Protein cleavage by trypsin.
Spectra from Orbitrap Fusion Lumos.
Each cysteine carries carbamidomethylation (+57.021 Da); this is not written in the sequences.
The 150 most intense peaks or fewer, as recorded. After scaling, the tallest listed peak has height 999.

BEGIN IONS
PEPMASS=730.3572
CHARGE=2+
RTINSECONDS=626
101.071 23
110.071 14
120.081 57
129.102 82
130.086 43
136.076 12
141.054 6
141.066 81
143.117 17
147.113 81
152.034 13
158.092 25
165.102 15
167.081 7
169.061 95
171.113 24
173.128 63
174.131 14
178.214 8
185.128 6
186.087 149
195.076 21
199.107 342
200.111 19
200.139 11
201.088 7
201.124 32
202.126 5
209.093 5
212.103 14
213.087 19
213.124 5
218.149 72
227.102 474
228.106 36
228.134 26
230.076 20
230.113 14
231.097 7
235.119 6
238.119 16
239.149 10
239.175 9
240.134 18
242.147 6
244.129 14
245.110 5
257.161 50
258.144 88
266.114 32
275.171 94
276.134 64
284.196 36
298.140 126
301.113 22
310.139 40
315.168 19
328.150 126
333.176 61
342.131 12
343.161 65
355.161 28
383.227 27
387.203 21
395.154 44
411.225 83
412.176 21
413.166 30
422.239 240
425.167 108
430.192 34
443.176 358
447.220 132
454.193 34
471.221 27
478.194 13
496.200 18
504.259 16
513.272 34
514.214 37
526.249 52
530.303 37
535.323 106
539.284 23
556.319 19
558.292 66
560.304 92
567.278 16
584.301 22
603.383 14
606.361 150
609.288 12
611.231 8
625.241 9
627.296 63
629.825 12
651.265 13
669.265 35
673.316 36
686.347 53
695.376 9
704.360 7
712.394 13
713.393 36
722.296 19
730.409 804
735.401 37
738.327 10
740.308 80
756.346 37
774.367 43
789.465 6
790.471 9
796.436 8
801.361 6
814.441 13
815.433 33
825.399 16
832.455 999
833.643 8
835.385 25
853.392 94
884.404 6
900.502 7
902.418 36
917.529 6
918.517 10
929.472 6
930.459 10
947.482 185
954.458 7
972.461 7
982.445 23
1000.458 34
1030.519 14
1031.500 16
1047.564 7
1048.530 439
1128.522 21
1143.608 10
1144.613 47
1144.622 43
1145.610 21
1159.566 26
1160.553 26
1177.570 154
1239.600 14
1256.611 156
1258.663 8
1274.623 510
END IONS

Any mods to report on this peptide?
No, there is none to report.

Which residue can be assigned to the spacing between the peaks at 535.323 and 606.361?
The peaks are 71.038 apart, matching alanine (A) with residue mass 71.037.

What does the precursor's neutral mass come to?
From (m/z − 1.00728) × 2 we get 1458.700 Da.

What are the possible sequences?
ANPETDPEALFQK
Confidence: very high
Alternatives: n/a

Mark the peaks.
101.071 is imm Q; 120.081 is imm F; 129.102 is y1-H2O; 130.086 is y1-NH3; 147.113 is y1; 158.092 is a2; 169.061 is b2-NH3; 185.128 is internal-AL; 186.087 is b2; 199.107 is internal-PE-CO; 200.111 is internal-PE-CO isotope; 201.088 is internal-EA; 209.093 is internal-PE-H2O; 212.103 is internal-NP; 213.087 is internal-DP; 227.102 is internal-PE; 228.106 is internal-PE isotope; 231.097 is internal-ET; 257.161 is y2-H2O; 258.144 is y2-NH3; 266.114 is b3-NH3; 275.171 is y2; 276.134 is internal-FQ; 298.140 is internal-PEA; 310.139 is internal-PET-H2O; 328.150 is internal-PET; 342.131 is internal-DPE; 395.154 is b4-NH3; 411.225 is internal-PEAL; 413.166 is internal-DPEA; 422.239 is y3; 443.176 is internal-PETD; 496.200 is b5-NH3; 535.323 is y4; 558.292 is internal-PEALF; 606.361 is y5; 611.231 is b6-NH3; 686.347 is internal-PEALFQ; 735.401 is y6; 814.441 is y7-H2O; 815.433 is y7-NH3; 832.455 is y7; 929.472 is y8-H2O; 930.459 is y8-NH3; 947.482 is y8; 1030.519 is y9-H2O; 1031.500 is y9-NH3; 1048.530 is y9; 1159.566 is y10-H2O; 1160.553 is y10-NH3; 1177.570 is y10; 1256.611 is y11-H2O; 1274.623 is y11

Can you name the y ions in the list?
y1, y2, y3, y4, y5, y6, y7, y8, y9, y10 and y11.

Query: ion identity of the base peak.
The peak at m/z 832.455 is the ion y7, which here means the last 7 residues (PEALFQK), charge 1+.

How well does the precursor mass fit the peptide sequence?
From the calculated m/z, 730.3568, an error of +0.5 ppm follows.

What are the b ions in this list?
b2.